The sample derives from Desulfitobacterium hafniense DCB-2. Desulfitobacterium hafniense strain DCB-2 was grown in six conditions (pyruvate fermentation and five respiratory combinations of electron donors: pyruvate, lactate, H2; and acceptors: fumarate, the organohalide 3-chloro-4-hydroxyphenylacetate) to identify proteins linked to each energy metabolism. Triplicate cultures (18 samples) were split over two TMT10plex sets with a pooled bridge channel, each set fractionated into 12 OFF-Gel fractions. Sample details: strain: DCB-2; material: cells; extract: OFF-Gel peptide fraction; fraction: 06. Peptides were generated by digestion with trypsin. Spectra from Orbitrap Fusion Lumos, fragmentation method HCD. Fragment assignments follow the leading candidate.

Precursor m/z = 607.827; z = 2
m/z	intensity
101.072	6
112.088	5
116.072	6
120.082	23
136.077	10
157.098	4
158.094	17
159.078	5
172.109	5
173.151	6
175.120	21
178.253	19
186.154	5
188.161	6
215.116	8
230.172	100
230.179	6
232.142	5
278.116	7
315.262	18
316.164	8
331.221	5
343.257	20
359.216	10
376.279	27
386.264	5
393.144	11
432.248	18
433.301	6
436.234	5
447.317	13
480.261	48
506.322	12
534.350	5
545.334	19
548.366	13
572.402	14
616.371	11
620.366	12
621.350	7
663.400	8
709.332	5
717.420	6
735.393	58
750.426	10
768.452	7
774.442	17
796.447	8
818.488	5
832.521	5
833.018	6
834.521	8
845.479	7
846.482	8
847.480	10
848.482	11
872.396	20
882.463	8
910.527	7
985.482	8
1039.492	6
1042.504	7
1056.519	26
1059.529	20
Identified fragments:
* 175.120 = y_1 +R
* 232.142 = y_2 +G
* 480.261 = y_4 +FT
* 709.332 = y_6 +ND
* 872.396 = y_7 +Y
* 343.257 = b_1 +(+229.16)-I
* 506.322 = b_2 +Y
* 620.366 = b_3 +N
* 735.393 = b_4 +D
* 882.463 = b_5 +F
* 158.094 = y_1-NH3
* 215.116 = y_2-NH3
* 316.164 = y_3-NH3
* 315.262 = a_1
* 393.144 = int. YND
* 112.088 = imm. R-NH3
* 120.082 = imm. F
* 136.077 = imm. Y
* 230.172 = cleaved tag
What it could be:
* (+229.16)-IYNDFTGR (99%)
Mods: a TMT 6/10/11-plex tag on the N-terminus
Elemental formula: C52[13C]4H84N13[15N]O16
Backbone bonds with an ion: 7 of 7
Protein match: Superfamily I DNA/RNA helicase (Dhaf_0634, B8FV53)
Residues: 153-160
Protein's organism: Desulfitobacterium hafniense